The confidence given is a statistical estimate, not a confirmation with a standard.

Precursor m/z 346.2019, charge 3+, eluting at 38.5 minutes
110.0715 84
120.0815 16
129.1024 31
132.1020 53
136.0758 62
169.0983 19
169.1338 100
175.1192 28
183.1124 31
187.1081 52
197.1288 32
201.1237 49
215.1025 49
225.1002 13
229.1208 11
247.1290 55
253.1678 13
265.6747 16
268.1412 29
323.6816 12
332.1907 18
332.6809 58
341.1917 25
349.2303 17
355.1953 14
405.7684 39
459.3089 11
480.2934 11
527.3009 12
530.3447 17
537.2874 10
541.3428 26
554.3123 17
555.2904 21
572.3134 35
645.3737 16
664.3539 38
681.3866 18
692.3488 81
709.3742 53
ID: QRLSSHPVL
Match probability: 90%
Elemental formula: C45H77N15O13
Precursor error: +1.3 ppm
Share of listed intensity explained: 30%
Bonds covered: 3 of 8
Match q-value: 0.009
Protein match: Sorting nexin-5 (SNX5, Q9Y5X3)
Protein positions: 148-156
Observed mass: 1035.584 Da
Residues whose order the peaks leave open: Q1-S5, P7-V8
Peak labels:
110.0715 84 immonium H
120.0815 16 unknown
129.1024 31 unknown
132.1020 53 y1
136.0758 62 unknown
169.0983 19 unknown
169.1338 100 unknown
175.1192 28 unknown
183.1124 31 unknown
187.1081 52 unknown
197.1288 32 unknown
201.1237 49 unknown
215.1025 49 unknown
225.1002 13 unknown
229.1208 11 unknown
247.1290 55 unknown
253.1678 13 unknown
265.6747 16 unknown
268.1412 29 b2-NH3
323.6816 12 unknown
332.1907 18 unknown
332.6809 58 unknown
341.1917 25 unknown
349.2303 17 unknown
355.1953 14 b6++
405.7684 39 unknown
459.3089 11 unknown
480.2934 11 unknown
527.3009 12 unknown
530.3447 17 unknown
537.2874 10 unknown
541.3428 26 unknown
554.3123 17 b5-H2O
555.2904 21 b5-NH3
572.3134 35 b5
645.3737 16 unknown
664.3539 38 unknown
681.3866 18 unknown
692.3488 81 b6-NH3
709.3742 53 b6

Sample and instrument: The biological source of the sample is Homo sapiens. The peptides were not produced by a protease digestion step. The spectra were recorded with HCD fragmentation.